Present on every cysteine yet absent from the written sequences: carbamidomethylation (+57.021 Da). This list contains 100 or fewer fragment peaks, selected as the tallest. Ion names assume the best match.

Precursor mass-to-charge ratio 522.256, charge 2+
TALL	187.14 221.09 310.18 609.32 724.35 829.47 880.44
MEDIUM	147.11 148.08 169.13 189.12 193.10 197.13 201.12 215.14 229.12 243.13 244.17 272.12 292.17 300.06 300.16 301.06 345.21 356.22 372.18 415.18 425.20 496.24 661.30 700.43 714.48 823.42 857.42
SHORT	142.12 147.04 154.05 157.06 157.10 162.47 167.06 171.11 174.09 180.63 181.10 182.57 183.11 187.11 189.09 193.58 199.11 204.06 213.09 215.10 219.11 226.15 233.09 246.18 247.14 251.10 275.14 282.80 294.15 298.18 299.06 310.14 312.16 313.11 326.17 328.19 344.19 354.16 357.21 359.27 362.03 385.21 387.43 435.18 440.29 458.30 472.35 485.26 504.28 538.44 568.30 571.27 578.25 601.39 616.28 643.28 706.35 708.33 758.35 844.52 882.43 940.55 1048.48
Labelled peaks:
y1 147.11
y2 310.18
y3 425.20
y4 496.24
y5 609.32
y6 724.35
y7 823.42
y8 880.44
b2 221.09
b4 435.18
y6-17^2 354.16
a2 193.10
a3 292.17
int GV 157.10
int VD-28 187.11
int DL-28 201.12
int VD 215.10
int DL 229.12
int GVD 272.12
int DLA 300.16
int VDL 328.19
int GVDL 385.21
int DLAD 415.18
Leading candidate: YGVDLADYK [99%]
Matched intensity: 50%; Backbone bonds with an ion: 8 of 8; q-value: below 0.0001; Protein: Uncharacterized protein (Bd2391, Q6MKJ7); Organism: Bdellovibrio bacteriovorus; Observed mass: 1042.497 Da
Likely interfering peptide: TIELEITPK, charge 2, m/z 522.30; its peaks: b2 215.14, y2 244.17, y3 345.21, y4 458.30, y6 700.43, y7 829.47

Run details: The sample: organism: Bdellovibrio bacteriovorus; material: cells; extract: whole cell extract; method: Q Exactive, HCD, 120 min gradient. The digesting enzyme was trypsin. Dissociation method: HCD.